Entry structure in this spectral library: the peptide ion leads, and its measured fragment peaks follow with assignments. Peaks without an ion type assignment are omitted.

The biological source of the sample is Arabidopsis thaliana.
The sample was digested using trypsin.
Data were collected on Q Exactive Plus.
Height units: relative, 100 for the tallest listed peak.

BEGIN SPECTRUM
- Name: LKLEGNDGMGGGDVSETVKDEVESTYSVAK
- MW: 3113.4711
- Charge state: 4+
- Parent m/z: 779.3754
217.082|18 <internal-SE>, 218.150|33 <y2>, 230.077|19 <internal-ND>, 242.187|11 <b2>, 287.098|32 <internal-GND>
300.121|11 <internal-SET-H2O>, 317.219|20 <y3>, 318.129|12 <internal-SET>, 355.270|13 <b3>, 404.250|20 <y4>
414.215|10 <b8++>, 472.239|11 <internal-VKDE>, 567.315|24 <y5>, 622.787|10 <b13++>, 668.363|23 <y6>
678.337|25 <y12++>, 755.397|57 <y7>, 770.405|25 <b7>, 810.395|20 <b8-NH3>, 827.426|74 <b8>
842.919|27 <y15++>, 877.430|11 <y16-H2O++>, 877.931|14 <y16-NH3++>, 884.435|61 <y8>, 886.433|100 <y16++>
935.963|26 <y17++>, 941.451|14 <b9-NH3>, 958.457|39 <b9>, 983.498|15 <y9>, 993.484|25 <y18++>
1021.991|22 <y19++>, 1022.500|31 <y19++ isotope>, 1050.504|21 <y20++>, 1066.492|11 <b21++>, 1079.014|93 <y21++>
1112.544|14 <y10>, 1129.540|11 <b12>, 1227.574|46 <y11>, 1244.559|34 <b13>, 1355.665|27 <y12>
END SPECTRUM
Confidence in the match: 99%